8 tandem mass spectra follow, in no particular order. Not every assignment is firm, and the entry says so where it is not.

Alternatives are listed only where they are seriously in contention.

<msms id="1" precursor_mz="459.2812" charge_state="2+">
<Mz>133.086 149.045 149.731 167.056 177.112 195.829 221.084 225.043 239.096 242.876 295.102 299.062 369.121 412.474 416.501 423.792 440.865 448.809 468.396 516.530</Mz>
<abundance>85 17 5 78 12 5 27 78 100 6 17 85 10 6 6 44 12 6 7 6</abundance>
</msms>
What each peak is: none
Best hit: no reliable match

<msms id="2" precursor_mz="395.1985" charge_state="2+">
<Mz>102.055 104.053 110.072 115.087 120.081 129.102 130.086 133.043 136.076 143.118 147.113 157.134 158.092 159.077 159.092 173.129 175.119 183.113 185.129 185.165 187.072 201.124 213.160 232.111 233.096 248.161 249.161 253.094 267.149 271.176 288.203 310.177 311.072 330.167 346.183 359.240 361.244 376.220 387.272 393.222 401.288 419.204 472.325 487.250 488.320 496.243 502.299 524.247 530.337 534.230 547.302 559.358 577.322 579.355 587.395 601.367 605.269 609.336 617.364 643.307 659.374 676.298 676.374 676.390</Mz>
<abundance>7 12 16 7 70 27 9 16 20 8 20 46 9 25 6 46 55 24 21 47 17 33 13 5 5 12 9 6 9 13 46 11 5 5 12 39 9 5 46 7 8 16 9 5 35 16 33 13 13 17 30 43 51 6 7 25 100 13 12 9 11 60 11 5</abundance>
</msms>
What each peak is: none
Best hit: no reliable match

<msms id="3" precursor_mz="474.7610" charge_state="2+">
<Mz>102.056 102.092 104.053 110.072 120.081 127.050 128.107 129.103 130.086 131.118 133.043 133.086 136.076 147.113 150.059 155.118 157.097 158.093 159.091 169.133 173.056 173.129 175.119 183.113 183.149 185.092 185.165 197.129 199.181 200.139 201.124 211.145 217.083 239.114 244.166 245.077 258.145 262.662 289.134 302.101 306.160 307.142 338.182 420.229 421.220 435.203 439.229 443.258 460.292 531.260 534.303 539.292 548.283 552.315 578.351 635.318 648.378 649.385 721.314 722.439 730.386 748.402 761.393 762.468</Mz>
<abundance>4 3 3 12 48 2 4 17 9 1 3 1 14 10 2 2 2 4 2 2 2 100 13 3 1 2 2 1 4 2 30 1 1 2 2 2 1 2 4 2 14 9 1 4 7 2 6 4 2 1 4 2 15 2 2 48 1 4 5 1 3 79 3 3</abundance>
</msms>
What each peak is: imm(E) 102.056; imm(M) 104.053; y1-NH3 158.093; a2 173.129; y1 175.119; b2-H2O 183.113; b2 201.124; y2-NH3 289.134; y2 306.160; y3 435.203; y4-NH3 531.260; y4 548.283; y5 635.318; y6-H2O 730.386; y6 748.402
Best hit: SILSLEMR, probability 95%
Modified residues: none
Chemical formula: C40H73N11O13S
Mass error: -3.7 ppm
Protein's organism: Trypanosoma brucei

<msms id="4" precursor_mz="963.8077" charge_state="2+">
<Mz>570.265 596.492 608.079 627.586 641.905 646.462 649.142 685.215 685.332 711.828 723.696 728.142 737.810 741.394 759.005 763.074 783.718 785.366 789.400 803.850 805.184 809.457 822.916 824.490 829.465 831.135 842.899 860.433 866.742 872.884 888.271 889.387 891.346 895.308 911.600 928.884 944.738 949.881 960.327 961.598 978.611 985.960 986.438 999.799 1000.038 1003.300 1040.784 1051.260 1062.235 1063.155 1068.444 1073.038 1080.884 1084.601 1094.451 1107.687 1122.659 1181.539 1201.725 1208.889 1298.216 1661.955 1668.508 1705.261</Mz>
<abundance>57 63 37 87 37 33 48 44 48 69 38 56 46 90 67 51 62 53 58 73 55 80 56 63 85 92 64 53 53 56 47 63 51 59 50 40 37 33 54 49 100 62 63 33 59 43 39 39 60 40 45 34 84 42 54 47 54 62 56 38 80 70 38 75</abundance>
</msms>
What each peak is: none
Best hit: not identified

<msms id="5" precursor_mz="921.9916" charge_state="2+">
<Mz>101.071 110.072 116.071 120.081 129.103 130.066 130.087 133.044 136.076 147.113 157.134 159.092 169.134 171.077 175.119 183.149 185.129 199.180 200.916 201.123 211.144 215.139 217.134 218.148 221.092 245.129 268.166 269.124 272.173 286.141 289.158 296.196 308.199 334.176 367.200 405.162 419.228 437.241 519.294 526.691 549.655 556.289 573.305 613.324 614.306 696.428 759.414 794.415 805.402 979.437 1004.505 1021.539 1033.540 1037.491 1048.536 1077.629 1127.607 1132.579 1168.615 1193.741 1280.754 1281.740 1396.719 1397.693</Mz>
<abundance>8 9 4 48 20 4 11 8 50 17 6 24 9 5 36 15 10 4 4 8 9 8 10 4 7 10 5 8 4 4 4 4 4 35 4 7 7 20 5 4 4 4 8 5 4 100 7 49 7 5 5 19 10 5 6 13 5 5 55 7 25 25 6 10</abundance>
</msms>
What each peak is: imm(Q) 101.071; imm(F) 120.081; imm(Y) 136.076; y1 175.119; b2 221.092; b3 334.176; y7 794.415; y9-NH3 1004.505; y9 1021.539; y10 1168.615; y12 1396.719
Best hit: GYLLDIFNIGALQSYR, probability 75%

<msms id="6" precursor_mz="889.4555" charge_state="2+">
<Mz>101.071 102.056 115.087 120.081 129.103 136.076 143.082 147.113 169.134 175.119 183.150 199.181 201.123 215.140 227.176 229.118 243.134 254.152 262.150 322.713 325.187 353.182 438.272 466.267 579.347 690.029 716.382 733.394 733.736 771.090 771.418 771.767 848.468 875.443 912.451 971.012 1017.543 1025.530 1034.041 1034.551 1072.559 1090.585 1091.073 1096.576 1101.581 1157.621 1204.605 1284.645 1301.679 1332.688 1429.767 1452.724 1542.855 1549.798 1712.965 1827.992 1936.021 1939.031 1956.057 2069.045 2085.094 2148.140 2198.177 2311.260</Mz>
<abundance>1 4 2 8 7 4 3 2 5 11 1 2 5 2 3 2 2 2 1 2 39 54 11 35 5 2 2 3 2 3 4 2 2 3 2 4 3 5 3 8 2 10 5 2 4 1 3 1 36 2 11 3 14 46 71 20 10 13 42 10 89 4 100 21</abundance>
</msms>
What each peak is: imm(Q) 101.071; imm(E) 102.056; imm(Y) 136.076; y1 175.119; y7-H2O 716.382; b8-H2O 1025.530
Best hit: KYSEHLERVSQTSGR isolated at M+1, probability 35%

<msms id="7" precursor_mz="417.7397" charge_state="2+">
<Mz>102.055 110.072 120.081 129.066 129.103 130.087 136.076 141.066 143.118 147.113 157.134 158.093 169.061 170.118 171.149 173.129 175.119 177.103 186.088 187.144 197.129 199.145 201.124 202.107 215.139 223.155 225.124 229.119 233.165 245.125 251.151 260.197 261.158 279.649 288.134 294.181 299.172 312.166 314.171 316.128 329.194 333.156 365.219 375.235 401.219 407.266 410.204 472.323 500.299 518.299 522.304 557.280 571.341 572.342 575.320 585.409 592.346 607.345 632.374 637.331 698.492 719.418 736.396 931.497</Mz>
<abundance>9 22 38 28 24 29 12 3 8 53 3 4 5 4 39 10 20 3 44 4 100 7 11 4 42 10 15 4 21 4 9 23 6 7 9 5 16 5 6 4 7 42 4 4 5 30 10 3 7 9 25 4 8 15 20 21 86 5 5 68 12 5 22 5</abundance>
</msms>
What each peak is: imm(E) 102.055; imm(F) 120.081; y1-H2O 129.103; y1-NH3 130.087; y1 147.113; y2 294.181; y3 407.266; b4-H2O 410.204; y5 607.345
Best hit: QVEAIFK, probability 55%; alternatively EIGQFIK, probability 20%

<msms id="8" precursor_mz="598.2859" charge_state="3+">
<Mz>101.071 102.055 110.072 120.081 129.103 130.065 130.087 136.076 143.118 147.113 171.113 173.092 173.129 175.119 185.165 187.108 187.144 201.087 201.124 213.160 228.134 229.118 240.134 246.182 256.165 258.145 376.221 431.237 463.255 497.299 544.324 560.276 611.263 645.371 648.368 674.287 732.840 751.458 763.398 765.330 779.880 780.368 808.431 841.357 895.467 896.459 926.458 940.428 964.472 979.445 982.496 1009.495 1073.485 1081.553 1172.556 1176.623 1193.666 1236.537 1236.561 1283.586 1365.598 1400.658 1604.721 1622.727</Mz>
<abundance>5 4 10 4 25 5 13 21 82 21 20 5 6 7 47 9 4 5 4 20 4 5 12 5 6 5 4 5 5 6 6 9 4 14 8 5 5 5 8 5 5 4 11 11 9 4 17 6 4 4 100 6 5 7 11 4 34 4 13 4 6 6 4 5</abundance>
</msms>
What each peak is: none
Best hit: not identified

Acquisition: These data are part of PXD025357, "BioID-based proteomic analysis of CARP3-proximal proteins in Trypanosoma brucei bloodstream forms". The sample was sourced from Trypanosoma brucei. Protein digestion was performed with trypsin. The mass spectrometer used for acquisition was Q Exactive. The peak lists were processed by MaxQuant, which moves fragments of known charge to their 1+ m/z.